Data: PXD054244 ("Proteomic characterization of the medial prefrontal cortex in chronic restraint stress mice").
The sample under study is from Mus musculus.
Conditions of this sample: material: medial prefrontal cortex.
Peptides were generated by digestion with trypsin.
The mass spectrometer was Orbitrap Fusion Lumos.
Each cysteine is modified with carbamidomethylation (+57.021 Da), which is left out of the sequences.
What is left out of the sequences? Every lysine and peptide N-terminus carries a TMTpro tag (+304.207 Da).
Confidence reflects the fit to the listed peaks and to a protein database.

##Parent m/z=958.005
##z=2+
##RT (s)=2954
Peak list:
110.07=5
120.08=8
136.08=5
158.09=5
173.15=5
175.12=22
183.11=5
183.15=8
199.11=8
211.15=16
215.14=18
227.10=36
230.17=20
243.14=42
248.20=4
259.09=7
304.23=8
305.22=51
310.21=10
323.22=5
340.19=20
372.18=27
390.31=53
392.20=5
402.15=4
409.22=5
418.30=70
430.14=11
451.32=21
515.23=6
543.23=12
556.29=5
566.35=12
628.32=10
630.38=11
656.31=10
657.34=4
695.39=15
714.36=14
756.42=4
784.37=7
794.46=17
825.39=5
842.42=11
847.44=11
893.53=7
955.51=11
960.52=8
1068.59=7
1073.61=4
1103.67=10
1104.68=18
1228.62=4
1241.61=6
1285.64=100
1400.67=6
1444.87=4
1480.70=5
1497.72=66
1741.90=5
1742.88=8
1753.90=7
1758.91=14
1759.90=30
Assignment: LPDGCLLQGTFYAR (0.90)
Calculated monoisotopic mass: 1913.9994 Da
Explained intensity: 54%
Backbone bonds with an ion: 12 of 13
Protein match: UBX domain-containing protein 6 (Ubxn6, Q99PL6)
Residues: 343-356
Order not shown by the fragments: Y12-A13
Fragment matches: 175.12 (y1); 409.22 (y3); 556.29 (y4); 657.34 (y5); 714.36 (y6); 842.42 (y7); 955.51 (y8); 1068.59 (y9); 1228.62 (y10); 1285.64 (y11); 1400.67 (y12); 1497.72 (y13); 418.30 (b1); 630.38 (b3); 847.44 (b5); 960.52 (b6); 1073.61 (b7); 158.09 (y1-NH3); 392.20 (y3-NH3); 825.39 (y7-NH3); 1480.70 (y13-NH3); 390.31 (a1); 430.14 (int. PDGC); 543.23 (int. PDGCL); 656.31 (int. PDGCLL); 120.08 (imm. F); 136.08 (imm. Y); 305.22 (tag ion)